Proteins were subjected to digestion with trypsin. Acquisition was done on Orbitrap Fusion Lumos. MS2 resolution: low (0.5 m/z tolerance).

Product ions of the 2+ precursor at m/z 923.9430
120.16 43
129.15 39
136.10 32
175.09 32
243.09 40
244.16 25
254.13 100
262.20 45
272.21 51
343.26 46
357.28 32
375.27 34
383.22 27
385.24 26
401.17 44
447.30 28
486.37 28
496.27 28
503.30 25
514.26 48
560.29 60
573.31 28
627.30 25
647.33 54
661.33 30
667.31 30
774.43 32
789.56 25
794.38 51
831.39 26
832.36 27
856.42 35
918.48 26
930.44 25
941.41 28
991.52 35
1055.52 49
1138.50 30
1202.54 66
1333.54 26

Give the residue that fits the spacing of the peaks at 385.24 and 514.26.
The peaks are 129.02 apart, matching glutamate (E) with residue mass 129.04.

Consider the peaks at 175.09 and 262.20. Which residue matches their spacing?
Gap of 87.11 observed, consistent with residue mass 87.03 for serine (S).

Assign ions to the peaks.
175.09 -> y1; 262.20 -> y2; 375.27 -> y3; 503.30 -> y5; 560.29 -> y6; 647.33 -> y7; 794.38 -> y8; 941.41 -> y9; 1055.52 -> y10; 1202.54 -> y11; 1333.54 -> y12; 667.31 -> y12²⁺; 272.21 -> b3; 385.24 -> b4; 514.26 -> b5; 254.13 -> b3-H2O; 496.27 -> b5-H2O; 627.30 -> b6-H2O; 774.43 -> b7-H2O; 486.37 -> a5; 120.16 -> immonium F

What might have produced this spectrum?
GTIIEMFNM[Oxidation]FSGGALSR (firm)

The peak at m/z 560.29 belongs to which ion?
The annotation at m/z 560.29 is y6, which stands for the last 6 residues (GGALSR), charge 1+.

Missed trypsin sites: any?
No site was missed.

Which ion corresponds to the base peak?
mz=254.13; ion=b3-H2O; description=the first 3 residues (GTI), charge 1+ after loss of water

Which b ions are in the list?
b3, b4 and b5.